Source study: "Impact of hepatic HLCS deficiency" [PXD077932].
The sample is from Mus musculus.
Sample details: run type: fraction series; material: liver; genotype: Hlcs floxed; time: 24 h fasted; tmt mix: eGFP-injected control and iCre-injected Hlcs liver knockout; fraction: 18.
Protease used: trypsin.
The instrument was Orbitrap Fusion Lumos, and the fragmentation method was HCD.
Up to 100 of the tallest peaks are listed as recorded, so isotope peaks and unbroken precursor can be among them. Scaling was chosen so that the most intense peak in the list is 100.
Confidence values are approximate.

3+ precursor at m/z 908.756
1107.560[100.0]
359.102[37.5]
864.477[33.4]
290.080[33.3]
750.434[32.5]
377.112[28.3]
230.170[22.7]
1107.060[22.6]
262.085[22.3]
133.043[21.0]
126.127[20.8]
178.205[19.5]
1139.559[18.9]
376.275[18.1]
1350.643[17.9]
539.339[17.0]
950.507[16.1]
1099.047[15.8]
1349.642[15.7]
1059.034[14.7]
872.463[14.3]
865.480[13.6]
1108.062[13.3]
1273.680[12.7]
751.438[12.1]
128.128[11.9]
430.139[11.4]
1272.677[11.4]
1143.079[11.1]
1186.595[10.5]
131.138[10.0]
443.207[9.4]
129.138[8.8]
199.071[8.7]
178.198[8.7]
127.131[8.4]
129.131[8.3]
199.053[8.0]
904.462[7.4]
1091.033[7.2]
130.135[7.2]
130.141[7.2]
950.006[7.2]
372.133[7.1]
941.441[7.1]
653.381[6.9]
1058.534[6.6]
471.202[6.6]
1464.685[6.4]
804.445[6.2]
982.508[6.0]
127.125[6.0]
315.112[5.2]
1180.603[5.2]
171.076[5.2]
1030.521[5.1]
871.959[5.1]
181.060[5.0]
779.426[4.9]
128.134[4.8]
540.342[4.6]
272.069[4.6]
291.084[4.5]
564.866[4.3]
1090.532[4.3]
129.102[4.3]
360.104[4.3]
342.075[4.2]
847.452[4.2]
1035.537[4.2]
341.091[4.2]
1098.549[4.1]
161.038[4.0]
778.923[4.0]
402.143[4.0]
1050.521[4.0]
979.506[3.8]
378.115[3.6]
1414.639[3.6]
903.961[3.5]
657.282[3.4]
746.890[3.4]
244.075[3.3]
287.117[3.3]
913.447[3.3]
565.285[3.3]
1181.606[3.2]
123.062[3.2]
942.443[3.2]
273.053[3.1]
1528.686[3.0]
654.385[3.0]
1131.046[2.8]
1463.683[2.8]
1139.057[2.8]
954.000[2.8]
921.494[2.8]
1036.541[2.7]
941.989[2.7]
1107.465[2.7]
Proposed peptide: C(+57.02)ESAPGC(+57.02)GVWQRPM(+15.99)IDNPNYK(+229.16), probability 95%
Modifications: carbamidomethylation on C1, carbamidomethylation on C7, oxidation on M14 and a TMT 6/10/11-plex tag on K21
Molecular formula: C113[13C]4H179N32[15N]O36S3
Calculated monoisotopic mass: 2723.2457 Da
Matched intensity: 56%
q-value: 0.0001
Source protein: Calnexin (Canx, P35564)
Taxon: Mus musculus
Residues whose order the peaks leave open: C1-E2, G6-V9, W10-Q11, R12-I15
Assigned peaks:
359.102 b3-H2O
864.477 y5
290.080 b2
750.434 y4
377.112 b3
230.170 intact tag
1107.060 y17-CH4SO 2+
262.085 a2
133.043 a1
126.127 reporter
376.275 y1
539.339 y2
1059.034 y16-CH4SO 2+ isotope
865.480 y5 isotope
1273.680 y9-CH4SO isotope
751.438 y4 isotope
128.128 reporter
430.139 b4-H2O
1272.677 y9-CH4SO
131.138 reporter
129.138 reporter
127.131 reporter
129.131 reporter
904.462 y12 2+ isotope
1091.033 y16 2+ isotope
130.135 reporter
130.141 reporter
372.133 internal-PGC(+57.02)G
653.381 y3
1058.534 y16-CH4SO 2+
471.202 internal-PGC(+57.02)GV
127.125 reporter
315.112 internal-PGC(+57.02)
871.959 y12-CH4SO 2+
128.134 reporter
540.342 y2 isotope
272.069 b2-H2O
291.084 b2 isotope
1090.532 y16 2+
360.104 b3-H2O isotope
847.452 y5-NH3
979.506 y6
378.115 b3 isotope
903.961 y12 2+
657.282 internal-PGC(+57.02)GVW
746.890 y10 2+
654.385 y3 isotope
1139.057 y17 2+